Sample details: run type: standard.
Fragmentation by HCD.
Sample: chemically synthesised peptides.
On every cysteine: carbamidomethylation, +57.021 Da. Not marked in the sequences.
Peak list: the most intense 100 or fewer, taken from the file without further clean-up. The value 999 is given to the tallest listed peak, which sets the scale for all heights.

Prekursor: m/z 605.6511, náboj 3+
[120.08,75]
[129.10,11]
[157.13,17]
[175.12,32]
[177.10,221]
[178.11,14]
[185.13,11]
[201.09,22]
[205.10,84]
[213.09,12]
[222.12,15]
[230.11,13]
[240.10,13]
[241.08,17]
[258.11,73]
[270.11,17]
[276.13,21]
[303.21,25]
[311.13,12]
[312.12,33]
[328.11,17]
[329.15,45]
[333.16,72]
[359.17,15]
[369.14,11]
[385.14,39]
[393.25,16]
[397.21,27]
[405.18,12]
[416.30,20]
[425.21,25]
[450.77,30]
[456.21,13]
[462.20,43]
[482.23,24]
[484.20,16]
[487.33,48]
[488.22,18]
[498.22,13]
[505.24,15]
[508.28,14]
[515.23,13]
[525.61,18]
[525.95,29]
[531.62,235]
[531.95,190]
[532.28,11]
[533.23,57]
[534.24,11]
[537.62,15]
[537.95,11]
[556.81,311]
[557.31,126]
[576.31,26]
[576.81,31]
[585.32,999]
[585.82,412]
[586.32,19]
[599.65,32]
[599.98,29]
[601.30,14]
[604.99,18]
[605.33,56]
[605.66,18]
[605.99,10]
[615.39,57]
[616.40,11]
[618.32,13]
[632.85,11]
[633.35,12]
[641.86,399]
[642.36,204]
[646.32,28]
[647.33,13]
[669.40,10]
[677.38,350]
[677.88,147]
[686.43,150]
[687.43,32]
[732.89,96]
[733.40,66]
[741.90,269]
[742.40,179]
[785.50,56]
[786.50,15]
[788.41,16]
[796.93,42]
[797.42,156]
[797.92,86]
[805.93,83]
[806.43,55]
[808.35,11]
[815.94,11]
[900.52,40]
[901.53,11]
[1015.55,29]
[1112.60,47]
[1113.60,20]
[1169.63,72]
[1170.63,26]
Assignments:
y1: 175.12
y2: 303.21
y3: 416.30
y4: 487.33
y5: 615.39
y6: 686.43
y7: 785.50
y7++: 393.25
y8: 900.52
y8++: 450.77
y9: 1015.55
y9++: 508.28
y10: 1112.60
y10++: 556.81
y11: 1169.63
y11++: 585.32
y12++: 641.86
y13++: 677.38
y14++: 741.90
y15++: 805.93
y15+++: 537.62
b2: 205.10
b3: 333.16
b4: 462.20
b5: 533.23
b6: 646.32
y6-NH3: 669.40
y11-H2O++: 576.31
y11-NH3++: 576.81
y12-H2O++: 632.85
y12-NH3++: 633.35
y14-H2O++: 732.89
y15-H2O++: 796.93
y15-NH3++: 797.42
b5-H2O: 515.23
a2: 177.10
a5: 505.24
a6: 618.32
prec-H2O+++: 599.65
AL-CO internal: 157.13
AL internal: 185.13
EA internal: 201.09
PD internal: 213.09
QE-CO internal: 230.11
QE-H2O internal: 240.10
QE internal: 258.11
GPD internal: 270.11
FQ internal: 276.13
QEA-H2O internal: 311.13
PDD internal: 328.11
QEA internal: 329.15
GPDD internal: 385.14
FQE internal: 405.18
PDDVA internal: 498.22
F immonium: 120.08
a2 isotope: 178.11
b5 isotope: 534.24
y15+++ isotope: 537.95
y10++ isotope: 557.31
y11++ isotope: 585.82
y11++ 2nd isotope: 586.32
prec-H2O+++ isotope: 599.98
y5 isotope: 616.40
y12++ isotope: 642.36
b6 isotope: 647.33
y13++ isotope: 677.88
y6 isotope: 687.43
y14-H2O++ isotope: 733.40
y14++ isotope: 742.40
y7 isotope: 786.50
y15-NH3++ isotope: 797.92
y15++ isotope: 806.43
y8 isotope: 901.53
y11 isotope: 1170.63
Top candidate: GFQEALGPDDVAQALKR
Chance of being right: 0.99
Precursor neutral mass: 1813.931 Da
Residues whose order the peaks leave open: G1-F2